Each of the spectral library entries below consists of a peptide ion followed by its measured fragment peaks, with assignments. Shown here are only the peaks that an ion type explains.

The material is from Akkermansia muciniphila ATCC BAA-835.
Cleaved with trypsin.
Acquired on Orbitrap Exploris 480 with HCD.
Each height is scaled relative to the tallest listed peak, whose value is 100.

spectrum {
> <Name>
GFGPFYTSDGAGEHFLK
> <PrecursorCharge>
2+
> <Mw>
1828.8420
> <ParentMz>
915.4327
Mass	relative abundance %	Ion
110.071	13	immonium H
120.081	24	immonium F
127.086	15	internal GP-CO
129.102	27	y1-H2O
136.076	46	immonium Y
147.113	14	y1
155.081	21	internal GP
177.102	15	a2
217.134	25	internal PF-CO
245.129	22	internal PF
260.198	11	y2
262.119	9	b3
302.151	28	internal FGP
407.265	15	y3
478.248	21	a5
506.241	12	b5
544.327	22	y4
669.304	13	b6
730.388	18	y6
784.873	23	y14^2+
785.375	27	y14^2+ isotope
813.381	19	y15^2+
813.885	29	y15^2+ isotope
858.450	46	y8
973.468	23	y9
1060.509	65	y10
1143.536	12	y11-H2O
1161.557	100	y11
1324.620	49	y12
1471.691	12	y13
1472.688	14	y13 isotope
}
Reliability: confident

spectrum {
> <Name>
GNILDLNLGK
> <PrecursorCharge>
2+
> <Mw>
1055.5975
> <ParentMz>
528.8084
Mass	relative abundance %	Ion
129.102	6	y1-H2O
130.086	2	y1-NH3
144.077	4	a2
147.113	4	y1
155.045	17	b2-NH3
172.072	85	b2
186.124	3	y2-H2O
199.180	7	internal IL-CO
200.140	6	internal NI-CO
201.123	3	internal LD-CO
204.134	15	y2
227.176	4	internal IL
228.135	7	internal NI
229.117	5	internal LD
257.161	15	a3
268.129	6	b3-NH3
285.156	28	b3
317.219	17	y3
341.217	2	internal NIL
342.203	4	internal ILD
343.161	16	internal DLN
381.214	3	b4-NH3
398.240	2	b4
414.235	5	y4-NH3
431.261	17	y4
456.245	15	internal NILD
496.242	4	b5-NH3
513.266	3	b5
520.291	1	p-NH3^2+
544.346	29	y5
609.323	2	b6-NH3
626.350	2	b6
641.361	2	y6-H2O
642.349	4	y6-NH3
659.372	91	y6
754.449	2	y7-H2O
755.430	4	y7-NH3
772.457	100	y7
885.541	18	y8
}
Reliability: confident

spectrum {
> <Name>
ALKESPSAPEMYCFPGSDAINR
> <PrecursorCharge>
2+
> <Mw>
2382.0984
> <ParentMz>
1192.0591
Mass	relative abundance %	Ion
157.134	7	a2
175.118	11	y1
185.129	6	b2
289.161	10	y2
313.223	14	b3
345.178	18	internal KES
424.256	26	b4-H2O
442.267	53	b4
473.284	55	y4
501.302	7	a5
511.289	17	b5-H2O
529.298	87	b5
626.353	8	b6
695.375	6	b7-H2O
713.383	13	b7
732.364	6	y7
756.430	10	a8
766.414	23	b8-H2O
784.420	71	b8
800.352	6	y14^2+
812.393	6	y8-NH3
829.417	83	y8
927.920	12	y17^2+
971.431	9	y18^2+
976.480	23	y9
1010.507	10	b10
1079.495	26	y10
1100.009	27	y20^2+
1141.562	10	b11
1183.061	22	p-H2O^2+
1183.563	48	p-H2O^2+ isotope
1242.559	24	y11
1373.599	18	y12
1599.696	100	y14
1670.729	11	y15
1757.788	7	y16
1854.824	38	y17
1855.818	51	y17 isotope
1941.842	13	y18
}
Reliability: confident

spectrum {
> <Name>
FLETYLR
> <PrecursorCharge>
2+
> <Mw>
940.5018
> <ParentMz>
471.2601
Mass	relative abundance %	Ion
102.055	2	immonium E
120.081	80	immonium F
136.076	4	immonium Y
158.092	1	y1-NH3
175.119	10	y1
215.140	2	internal LE-CO
233.165	50	a2
243.133	3	internal LE
261.160	11	b2
271.177	3	y2-NH3
288.203	3	y2
376.152	2	internal ETY-H2O
394.160	2	internal ETY
434.244	2	y3-NH3
451.265	6	y3
552.314	32	y4
663.345	15	y5-H2O
681.357	100	y5
776.436	2	y6-H2O
794.441	26	y6
}
Reliability: confident

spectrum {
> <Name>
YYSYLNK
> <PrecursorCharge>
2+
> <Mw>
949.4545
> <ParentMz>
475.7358
Mass	relative abundance %	Ion
129.102	31	y1-H2O
130.086	5	y1-NH3
136.076	100	immonium Y
147.113	5	y1
200.140	2	internal LN-CO
223.108	6	internal YS-CO
228.135	2	internal LN
244.130	3	y2-NH3
251.103	10	internal YS
261.156	18	y2
277.156	2	internal YL
299.139	38	a2
327.134	4	b2
357.215	3	y3-NH3
364.187	4	internal SYL
374.240	10	y3
396.157	5	b3-H2O
414.165	4	b3
537.305	5	y4
607.310	2	y5-NH3
624.336	38	y5
787.401	18	y6
}
Reliability: confident